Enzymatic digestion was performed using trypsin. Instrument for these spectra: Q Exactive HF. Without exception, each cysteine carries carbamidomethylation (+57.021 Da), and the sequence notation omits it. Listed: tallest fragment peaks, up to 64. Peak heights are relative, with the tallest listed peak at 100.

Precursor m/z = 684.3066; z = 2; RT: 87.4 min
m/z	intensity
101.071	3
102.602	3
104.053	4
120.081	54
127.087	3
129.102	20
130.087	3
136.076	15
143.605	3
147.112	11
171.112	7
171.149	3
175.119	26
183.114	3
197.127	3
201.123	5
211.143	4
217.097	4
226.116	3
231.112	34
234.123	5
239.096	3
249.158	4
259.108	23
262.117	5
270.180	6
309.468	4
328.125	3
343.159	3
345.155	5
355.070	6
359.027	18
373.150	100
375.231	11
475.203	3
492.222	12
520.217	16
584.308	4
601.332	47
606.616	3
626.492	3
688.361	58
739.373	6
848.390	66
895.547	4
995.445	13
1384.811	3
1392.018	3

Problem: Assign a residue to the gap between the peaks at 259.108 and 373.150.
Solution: Peak-to-peak difference 114.042; matches asparagine (N), residue mass 114.043.

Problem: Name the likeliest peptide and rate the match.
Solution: [Gln->pyro-Glu]-QFNFCSPETVR (0.99)

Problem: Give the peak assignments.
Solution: 101.071 [imm. Q] | 120.081 [imm. F] | 175.119 [y1] | 183.114 [TV-H2O internal] | 201.123 [TV internal] | 231.112 [a2] | 234.123 [FN-CO internal] | 259.108 [b2] | 262.117 [FN internal] | 345.155 [a3] | 373.150 [b3] | 375.231 [y3] | 492.222 [a4] | 520.217 [b4] | 584.308 [y5-NH3] | 601.332 [y5] | 688.361 [y6] | 848.390 [y7] | 995.445 [y8]